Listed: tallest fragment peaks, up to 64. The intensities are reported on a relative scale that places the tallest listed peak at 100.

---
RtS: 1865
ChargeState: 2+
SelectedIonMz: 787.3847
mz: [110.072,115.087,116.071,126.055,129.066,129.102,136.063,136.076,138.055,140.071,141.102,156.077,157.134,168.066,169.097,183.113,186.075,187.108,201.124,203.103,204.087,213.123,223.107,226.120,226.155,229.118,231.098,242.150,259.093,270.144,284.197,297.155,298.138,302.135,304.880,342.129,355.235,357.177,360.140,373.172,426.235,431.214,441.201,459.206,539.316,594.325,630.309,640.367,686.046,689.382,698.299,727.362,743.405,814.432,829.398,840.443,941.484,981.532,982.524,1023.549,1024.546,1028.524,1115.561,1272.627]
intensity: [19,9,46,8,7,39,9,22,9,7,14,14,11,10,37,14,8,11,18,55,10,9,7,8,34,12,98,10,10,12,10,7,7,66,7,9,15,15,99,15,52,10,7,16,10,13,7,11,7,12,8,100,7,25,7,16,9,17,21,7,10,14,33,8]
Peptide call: TEEVSSTLPKEAPAD (99%)
Mods: none; Mass error: +1.9 ppm; Share of listed intensity explained: 62%; Bonds covered: 10 of 14; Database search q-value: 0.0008; Protein: Uncharacterized protein (HERILL_LOCUS142, A0A7R8YKT0); Location: 21-35; Taxon: Hermetia illucens; Neutral mass: 1572.755 Da; Order not shown by the fragments: T1-E2, K10-E11, P13-D15
Annotation: 141.102 is int AP-CO | 169.097 is int AP | 187.108 is int VS | 201.124 is int EV-CO | 203.103 is a2 | 226.155 is int PK | 229.118 is int EV | 231.098 is b2 | 259.093 is int EE | 298.138 is int EAP | 302.135 is y3 | 342.129 is b3-H2O | 360.140 is b3 | 373.172 is y4 | 426.235 is int PKEA | 431.214 is a4 | 441.201 is b4-H2O | 459.206 is b4 | 594.325 is int PKEAPA | 630.309 is y6 | 727.362 is y7 | 829.398 is b8-H2O | 840.443 is y8 | 941.484 is y9 | 1028.524 is y10 | 1115.561 is y11 | 1272.627 is b12

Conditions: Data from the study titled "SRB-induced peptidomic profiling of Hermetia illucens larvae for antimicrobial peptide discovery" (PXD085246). Taxon: Hermetia illucens. Recorded for this sample: material: whole larvae; time: fifth-instar larvae, 24 h after challenge; treatment: untreated control; extract: 8 M urea lysate, ultrafiltration filtrate (peptides). Protease digestion: not performed. Spectra from Q Exactive HF-X, fragmentation method HCD.